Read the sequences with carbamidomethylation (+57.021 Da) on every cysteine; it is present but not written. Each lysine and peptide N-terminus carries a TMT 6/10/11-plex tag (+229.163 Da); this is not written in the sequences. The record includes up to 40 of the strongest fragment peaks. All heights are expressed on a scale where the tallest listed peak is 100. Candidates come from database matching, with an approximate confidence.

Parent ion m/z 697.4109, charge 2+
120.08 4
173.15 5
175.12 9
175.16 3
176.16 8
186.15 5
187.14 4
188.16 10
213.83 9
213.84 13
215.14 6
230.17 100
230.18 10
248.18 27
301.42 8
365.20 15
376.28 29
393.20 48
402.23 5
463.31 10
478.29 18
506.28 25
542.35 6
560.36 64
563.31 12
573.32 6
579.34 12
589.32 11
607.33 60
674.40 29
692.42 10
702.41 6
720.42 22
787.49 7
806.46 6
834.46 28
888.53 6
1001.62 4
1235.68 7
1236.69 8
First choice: M(diox)LTINPSK
Estimated confidence: 90%
Mods: dioxidation on M1
Chemical formula: C55[13C]8H110N12[15N]2O18S
Mass error: +1.4 ppm
Explained intensity: 78%
Bond coverage: 7 of 7
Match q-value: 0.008
Organism: Mus musculus
Fragment assignments: 187.14 -> internal LT-CO; 215.14 -> internal LT; 230.17 -> whole tag; 365.20 -> a1; 376.28 -> y1; 393.20 -> b1; 463.31 -> y2; 478.29 -> a2; 506.28 -> b2; 542.35 -> y3-H2O; 560.36 -> y3; 579.34 -> a3; 589.32 -> b3-H2O; 607.33 -> b3; 674.40 -> y4; 692.42 -> a4; 702.41 -> b4-H2O; 720.42 -> b4; 787.49 -> y5; 806.46 -> a5; 834.46 -> b5; 888.53 -> y6; 1001.62 -> y7

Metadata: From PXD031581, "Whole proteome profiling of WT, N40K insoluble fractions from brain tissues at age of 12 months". In terms of species, the sample is from Mus musculus. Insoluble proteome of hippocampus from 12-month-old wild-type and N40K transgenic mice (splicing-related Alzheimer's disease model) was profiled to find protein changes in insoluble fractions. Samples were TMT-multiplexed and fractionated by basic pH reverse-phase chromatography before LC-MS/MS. Recorded for this sample: run type: fraction series; material: hippocampus; time: 12 months of age; extract: RIPA-insoluble fraction (8 M urea, 2% SDS); tmt mix: wild type and N40K transgenic; fraction: 33. Digest: trypsin. The instrument in this experiment was Q Exactive HF; ions were fragmented by HCD.